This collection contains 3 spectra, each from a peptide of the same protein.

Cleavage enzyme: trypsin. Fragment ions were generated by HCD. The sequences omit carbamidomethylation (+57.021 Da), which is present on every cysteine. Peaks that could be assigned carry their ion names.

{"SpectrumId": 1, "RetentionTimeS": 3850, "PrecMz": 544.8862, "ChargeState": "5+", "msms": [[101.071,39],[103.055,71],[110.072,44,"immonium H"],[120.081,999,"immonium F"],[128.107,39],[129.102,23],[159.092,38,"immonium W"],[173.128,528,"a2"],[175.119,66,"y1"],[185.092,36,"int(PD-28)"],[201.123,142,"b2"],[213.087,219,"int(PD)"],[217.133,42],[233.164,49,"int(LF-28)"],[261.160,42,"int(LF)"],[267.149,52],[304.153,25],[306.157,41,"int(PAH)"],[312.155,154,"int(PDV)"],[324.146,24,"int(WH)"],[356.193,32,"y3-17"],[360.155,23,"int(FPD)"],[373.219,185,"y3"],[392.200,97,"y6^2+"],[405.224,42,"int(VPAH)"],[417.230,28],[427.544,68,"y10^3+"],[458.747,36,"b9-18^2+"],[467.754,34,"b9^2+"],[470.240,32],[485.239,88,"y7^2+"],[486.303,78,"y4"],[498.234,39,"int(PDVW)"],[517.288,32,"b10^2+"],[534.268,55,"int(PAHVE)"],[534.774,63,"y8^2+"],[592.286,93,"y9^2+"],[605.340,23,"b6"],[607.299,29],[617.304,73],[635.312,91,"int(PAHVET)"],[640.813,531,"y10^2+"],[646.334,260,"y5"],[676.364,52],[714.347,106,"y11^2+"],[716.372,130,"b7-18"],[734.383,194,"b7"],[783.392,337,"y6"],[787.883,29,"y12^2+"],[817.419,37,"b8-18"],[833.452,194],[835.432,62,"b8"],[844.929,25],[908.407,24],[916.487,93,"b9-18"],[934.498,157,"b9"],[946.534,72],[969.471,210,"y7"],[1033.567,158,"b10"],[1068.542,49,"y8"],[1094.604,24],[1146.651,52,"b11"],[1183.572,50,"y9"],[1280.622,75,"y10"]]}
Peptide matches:
  TVPAHVETVVLFFPDVWHCLPTR: 0.99

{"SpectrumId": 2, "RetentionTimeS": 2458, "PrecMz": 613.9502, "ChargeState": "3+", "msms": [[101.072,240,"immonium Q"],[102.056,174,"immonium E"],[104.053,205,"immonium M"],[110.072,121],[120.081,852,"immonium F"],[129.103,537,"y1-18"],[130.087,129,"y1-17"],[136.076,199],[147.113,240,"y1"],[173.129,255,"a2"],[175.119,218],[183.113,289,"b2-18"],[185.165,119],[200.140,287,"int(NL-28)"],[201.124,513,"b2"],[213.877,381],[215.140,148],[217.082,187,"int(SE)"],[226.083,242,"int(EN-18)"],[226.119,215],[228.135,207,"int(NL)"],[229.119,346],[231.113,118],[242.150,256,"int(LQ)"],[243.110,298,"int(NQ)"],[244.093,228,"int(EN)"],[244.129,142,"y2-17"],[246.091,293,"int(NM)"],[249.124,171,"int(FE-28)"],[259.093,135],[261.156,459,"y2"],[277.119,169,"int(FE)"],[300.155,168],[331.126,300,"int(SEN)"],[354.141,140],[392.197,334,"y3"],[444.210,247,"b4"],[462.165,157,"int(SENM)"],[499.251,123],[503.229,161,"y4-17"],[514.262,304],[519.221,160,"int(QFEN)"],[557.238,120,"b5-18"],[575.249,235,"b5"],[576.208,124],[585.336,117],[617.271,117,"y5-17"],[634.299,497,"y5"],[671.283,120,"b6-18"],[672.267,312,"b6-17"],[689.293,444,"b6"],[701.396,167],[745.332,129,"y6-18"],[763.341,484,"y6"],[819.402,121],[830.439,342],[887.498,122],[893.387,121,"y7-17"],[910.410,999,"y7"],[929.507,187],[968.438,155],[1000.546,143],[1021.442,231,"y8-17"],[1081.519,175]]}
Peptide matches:
  ISENMNLQFENQMNK: 0.99

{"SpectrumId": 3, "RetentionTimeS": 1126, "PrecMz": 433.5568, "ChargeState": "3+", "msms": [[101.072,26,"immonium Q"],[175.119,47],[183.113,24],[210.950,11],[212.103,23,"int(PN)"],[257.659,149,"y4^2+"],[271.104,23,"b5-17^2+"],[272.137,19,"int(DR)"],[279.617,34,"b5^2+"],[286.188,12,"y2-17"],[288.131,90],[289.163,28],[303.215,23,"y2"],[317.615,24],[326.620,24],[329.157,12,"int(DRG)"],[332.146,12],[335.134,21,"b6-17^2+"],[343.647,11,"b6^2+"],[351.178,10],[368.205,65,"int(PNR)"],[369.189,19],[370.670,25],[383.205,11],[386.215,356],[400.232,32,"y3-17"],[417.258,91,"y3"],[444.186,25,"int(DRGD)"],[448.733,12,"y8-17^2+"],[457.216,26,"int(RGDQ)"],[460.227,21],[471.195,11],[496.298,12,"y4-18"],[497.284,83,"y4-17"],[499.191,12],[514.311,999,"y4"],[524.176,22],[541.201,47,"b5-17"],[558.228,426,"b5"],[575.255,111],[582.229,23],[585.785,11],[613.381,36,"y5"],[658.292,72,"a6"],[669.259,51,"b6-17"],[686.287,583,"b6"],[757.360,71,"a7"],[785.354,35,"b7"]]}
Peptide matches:
  NDRGDQVPNRK: 0.99

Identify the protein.
Cell division cycle and apoptosis regulator protein 1 (CCAR1, Q8IX12, Homo sapiens).

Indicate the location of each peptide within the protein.
NDRGDQVPNRK (305-315), TVPAHVETVVLFFPDVWHCLPTR (561-583), ISENMNLQFENQMNK (1099-1113).

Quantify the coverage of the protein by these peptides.
49 of 1150 amino acid residues (4%).